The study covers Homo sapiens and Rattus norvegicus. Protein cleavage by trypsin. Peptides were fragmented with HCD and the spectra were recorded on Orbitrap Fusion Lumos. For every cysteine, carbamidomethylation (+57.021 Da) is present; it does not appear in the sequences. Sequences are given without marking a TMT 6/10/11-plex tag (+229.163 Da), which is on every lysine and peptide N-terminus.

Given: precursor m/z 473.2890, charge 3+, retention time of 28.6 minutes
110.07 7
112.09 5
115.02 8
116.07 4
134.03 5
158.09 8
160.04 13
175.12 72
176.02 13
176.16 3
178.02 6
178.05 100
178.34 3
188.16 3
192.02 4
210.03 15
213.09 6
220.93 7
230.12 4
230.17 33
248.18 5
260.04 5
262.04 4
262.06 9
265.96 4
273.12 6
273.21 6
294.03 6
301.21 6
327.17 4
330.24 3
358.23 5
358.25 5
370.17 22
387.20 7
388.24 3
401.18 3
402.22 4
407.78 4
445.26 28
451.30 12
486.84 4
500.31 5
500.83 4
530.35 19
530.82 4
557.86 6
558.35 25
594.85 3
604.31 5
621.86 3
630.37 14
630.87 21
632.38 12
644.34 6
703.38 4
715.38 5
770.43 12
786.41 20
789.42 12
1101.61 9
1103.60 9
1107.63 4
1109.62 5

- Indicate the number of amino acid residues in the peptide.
  Residue count: 8.

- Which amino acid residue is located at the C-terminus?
  Arginine, written R.

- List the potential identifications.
  - QKVSVNER (prob. 99%)

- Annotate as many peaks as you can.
  Imm-R-NH3 (112.09), y1-NH3 (158.09), y1 (175.12), tag ion (230.17), a1 (330.24), b1 (358.23), b2²⁺ (358.25), y3-NH3 (401.18), b3²⁺ (407.78), b4²⁺ (451.30), b5²⁺ (500.83), y7²⁺ (530.82), b6²⁺ (557.86), y5 (604.31), y6 (703.38)